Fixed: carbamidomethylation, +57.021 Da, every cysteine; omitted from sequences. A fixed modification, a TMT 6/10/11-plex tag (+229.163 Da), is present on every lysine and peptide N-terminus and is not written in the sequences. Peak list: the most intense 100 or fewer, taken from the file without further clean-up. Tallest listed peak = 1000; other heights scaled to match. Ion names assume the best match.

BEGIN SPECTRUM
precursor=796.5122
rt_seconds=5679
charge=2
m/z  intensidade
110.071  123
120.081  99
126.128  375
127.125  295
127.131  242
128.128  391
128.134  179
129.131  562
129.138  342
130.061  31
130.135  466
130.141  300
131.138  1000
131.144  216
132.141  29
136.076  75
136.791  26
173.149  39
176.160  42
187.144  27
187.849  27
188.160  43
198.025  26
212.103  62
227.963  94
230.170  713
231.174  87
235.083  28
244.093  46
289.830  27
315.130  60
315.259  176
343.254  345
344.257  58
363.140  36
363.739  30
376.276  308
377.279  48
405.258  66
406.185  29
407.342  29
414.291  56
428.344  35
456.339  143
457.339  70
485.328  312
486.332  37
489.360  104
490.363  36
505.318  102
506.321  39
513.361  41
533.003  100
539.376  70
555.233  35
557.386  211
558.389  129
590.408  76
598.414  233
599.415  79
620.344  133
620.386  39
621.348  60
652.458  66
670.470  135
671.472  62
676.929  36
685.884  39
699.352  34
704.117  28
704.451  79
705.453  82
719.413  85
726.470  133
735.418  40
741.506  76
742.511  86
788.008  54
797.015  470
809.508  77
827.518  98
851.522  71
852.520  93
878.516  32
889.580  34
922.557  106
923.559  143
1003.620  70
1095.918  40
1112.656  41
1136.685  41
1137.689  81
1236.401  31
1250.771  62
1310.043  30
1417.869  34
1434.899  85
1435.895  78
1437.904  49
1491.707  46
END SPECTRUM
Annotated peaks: y1 +K 376.28; y2 +L 489.36; y3 +T 590.41; y4 +N 704.45; y5 +F 851.52; y6 +A 922.56; y8 +TI 1136.69; b1 +L 343.25; b2 +L 456.34; b3 +T 557.39; b4 +I 670.47; b5 +A 741.51; b3-H2O 539.38; b4-H2O 652.46; a1 315.26; a2 428.34; parent-NH3++ 788.01; imm(F) 120.08; intact tag 230.17; reporter 126.13; reporter 127.13; reporter 127.13; reporter 128.13; reporter 128.13; reporter 129.13; reporter 129.14; reporter 130.14; reporter 130.14; reporter 131.14; reporter 131.14; reporter iso1 132.14; intact tag iso1 231.17; b1 iso1 344.26; y1 iso1 377.28; b2 iso1 457.34; y2 iso1 490.36; b3 iso1 558.39; b4 iso1 671.47
ID: LLTIAFNTLK 99%
Mods: only the fixed ones
Elemental formula: C70[13C]8H132N14[15N]2O18
Calculated monoisotopic mass: 1591.0115 Da
Matched intensity: 64%
Cleavages seen: 9 of 9
Residues whose order the peaks leave open: none

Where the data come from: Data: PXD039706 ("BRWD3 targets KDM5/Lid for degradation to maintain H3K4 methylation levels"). Derived from Drosophila melanogaster. Recorded for this sample: material: embryos; time: 18-24 h after egg laying; extract: anti-HA immunoprecipitation; mixed conditions: BRWD3-HA IP and Oregon-R control IP, 3 replicates each. The protein sample was treated with trypsin for digestion. Note that the data were acquired on Orbitrap Fusion with HCD fragmentation.